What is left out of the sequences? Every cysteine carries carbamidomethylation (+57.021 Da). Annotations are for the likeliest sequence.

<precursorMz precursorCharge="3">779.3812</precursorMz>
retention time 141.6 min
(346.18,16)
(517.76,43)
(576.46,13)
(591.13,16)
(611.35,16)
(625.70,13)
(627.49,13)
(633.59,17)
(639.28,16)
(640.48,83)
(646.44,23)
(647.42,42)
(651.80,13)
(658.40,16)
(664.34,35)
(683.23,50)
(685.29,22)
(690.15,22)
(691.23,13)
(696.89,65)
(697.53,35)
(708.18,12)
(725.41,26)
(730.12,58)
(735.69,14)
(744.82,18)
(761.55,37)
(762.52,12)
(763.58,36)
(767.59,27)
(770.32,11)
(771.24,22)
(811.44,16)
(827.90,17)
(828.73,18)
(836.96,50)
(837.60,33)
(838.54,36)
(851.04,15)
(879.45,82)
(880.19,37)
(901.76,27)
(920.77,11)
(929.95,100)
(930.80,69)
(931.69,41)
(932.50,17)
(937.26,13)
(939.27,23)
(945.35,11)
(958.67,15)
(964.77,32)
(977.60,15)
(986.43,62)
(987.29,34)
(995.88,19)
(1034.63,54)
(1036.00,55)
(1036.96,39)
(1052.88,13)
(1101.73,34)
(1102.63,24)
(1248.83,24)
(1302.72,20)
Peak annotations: 611.35 (y5) | 725.41 (y6 +N) | 838.54 (y7 +I) | 1034.63 (y9 +PV) | 639.28 (y11++ +NE) | 690.15 (y12++ +T) | 763.58 (y13++ +F) | 836.96 (y14++ +F) | 939.27 (y16++ +GF) | 995.88 (y17++ +I) | 664.34 (b7) | 811.44 (b8 +F) | 958.67 (b9 +F) | 1302.72 (b12 +TNE) | 651.80 (b12++) | 945.35 (b17++) | 646.44 (b7-H2O)
Peptide candidates:
1) AGSMIGFFFTNEPVINYETAK | 99%
Molecular formula: C108H158N24O32S; Mass error: +1.0 ppm; Share of listed intensity explained: 23%; Cleavages seen: 11 of 20; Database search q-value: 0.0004; From protein: Glutamate-1-semialdehyde 2,1-aminomutase (hemL, P30949); Protein's organism: Bacillus subtilis; Stretches of unproven order: A1-M4, G6-F7, N11-E12, P13-V14, E18-K21

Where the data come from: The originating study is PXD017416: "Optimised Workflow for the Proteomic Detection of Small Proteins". Derived from Bacillus subtilis subsp. subtilis str. 168. The sample: strain: 168 trp+; material: cells; extract: trypsin digest; method: LTQ Orbitrap Elite, CID. The enzyme used for digestion was trypsin. The fragmentation method was CID. MS2 resolution: low (0.5 m/z tolerance).